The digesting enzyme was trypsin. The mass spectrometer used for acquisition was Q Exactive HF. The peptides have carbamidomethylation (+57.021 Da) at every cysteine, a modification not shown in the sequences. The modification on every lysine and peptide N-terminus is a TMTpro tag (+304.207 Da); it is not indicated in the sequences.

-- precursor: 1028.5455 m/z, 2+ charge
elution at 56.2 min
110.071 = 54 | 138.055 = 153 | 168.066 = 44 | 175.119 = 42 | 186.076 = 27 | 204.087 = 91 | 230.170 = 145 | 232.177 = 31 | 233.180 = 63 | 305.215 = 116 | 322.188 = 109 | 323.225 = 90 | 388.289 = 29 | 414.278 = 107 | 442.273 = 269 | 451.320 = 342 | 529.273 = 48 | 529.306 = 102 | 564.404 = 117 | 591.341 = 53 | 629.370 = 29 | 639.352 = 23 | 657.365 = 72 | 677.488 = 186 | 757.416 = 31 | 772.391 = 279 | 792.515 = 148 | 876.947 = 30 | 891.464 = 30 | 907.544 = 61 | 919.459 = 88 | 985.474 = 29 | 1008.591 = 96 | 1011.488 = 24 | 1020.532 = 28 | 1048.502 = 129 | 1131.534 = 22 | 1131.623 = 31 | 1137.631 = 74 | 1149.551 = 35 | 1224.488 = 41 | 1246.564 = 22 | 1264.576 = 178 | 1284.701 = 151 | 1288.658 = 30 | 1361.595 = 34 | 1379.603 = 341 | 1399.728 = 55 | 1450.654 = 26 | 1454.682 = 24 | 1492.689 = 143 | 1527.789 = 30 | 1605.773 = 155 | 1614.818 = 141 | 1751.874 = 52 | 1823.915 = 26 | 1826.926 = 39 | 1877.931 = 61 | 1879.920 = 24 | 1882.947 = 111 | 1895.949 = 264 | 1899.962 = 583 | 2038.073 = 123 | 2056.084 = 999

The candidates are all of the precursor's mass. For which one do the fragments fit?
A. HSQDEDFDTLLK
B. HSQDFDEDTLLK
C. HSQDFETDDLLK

C. Looking at matched b and y ions, we get 14 for A, 16 for B and 22 for C.

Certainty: high
Peak assignments:
451.320: y1
564.404: y2
677.488: y3
792.515: y4
907.544: y5
1008.591: y6
1137.631: y7
1284.701: y8
1399.728: y9
1527.789: y10
1614.818: y11
442.273: b1
529.306: b2
657.365: b3
772.391: b4
919.459: b5
1048.502: b6
1149.551: b7
1264.576: b8
1379.603: b9
1492.689: b10
1605.773: b11
639.352: b3-H2O
1131.534: b7-H2O
1246.564: b8-H2O
1361.595: b9-H2O
414.278: a1
629.370: a3
891.464: a5
2056.084: precursor
110.071: immonium H
305.215: cleaved tag